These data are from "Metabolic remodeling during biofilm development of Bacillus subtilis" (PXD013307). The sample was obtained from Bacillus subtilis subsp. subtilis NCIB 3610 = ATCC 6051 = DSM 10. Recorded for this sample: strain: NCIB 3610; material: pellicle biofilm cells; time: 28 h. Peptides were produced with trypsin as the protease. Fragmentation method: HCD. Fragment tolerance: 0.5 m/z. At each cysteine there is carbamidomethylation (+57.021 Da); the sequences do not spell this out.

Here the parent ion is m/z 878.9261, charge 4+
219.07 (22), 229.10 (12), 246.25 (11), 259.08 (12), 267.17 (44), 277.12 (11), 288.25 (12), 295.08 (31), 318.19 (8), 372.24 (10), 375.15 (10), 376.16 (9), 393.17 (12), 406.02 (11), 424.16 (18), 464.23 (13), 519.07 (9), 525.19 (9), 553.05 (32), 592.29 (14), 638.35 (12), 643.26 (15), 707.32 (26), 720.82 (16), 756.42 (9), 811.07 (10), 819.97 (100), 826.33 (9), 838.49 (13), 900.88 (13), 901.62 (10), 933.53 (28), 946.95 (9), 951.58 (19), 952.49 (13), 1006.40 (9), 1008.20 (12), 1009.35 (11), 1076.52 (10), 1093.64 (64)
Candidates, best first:
1. TICFAESLGGVESFITYPATQTHMDIPEEIR (0.90)
Mods: only the fixed ones | Elemental formula: C155H238N38O51S2 | Calculated mass: 3511.6640 Da | Error: +3.2 ppm | Share of listed intensity explained: 12% | Bonds covered: 7 of 30 | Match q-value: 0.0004 | Protein: Cystathionine gamma-synthase/O-acetylhomoserine (thiol)-lyase (metI, O31631) | Organism: Bacillus subtilis | Precursor neutral mass: 3511.675 Da | Residues the ladder does not order: T1-C3, F4-F14, Y17-D25, P27-E29, I30-R31
Marked peaks: y2+ at 288.25; b3+ at 375.15; y5+ at 643.26; y6+ at 756.42; y15++ at 900.88; y16++ at 951.58; y17++ at 1008.20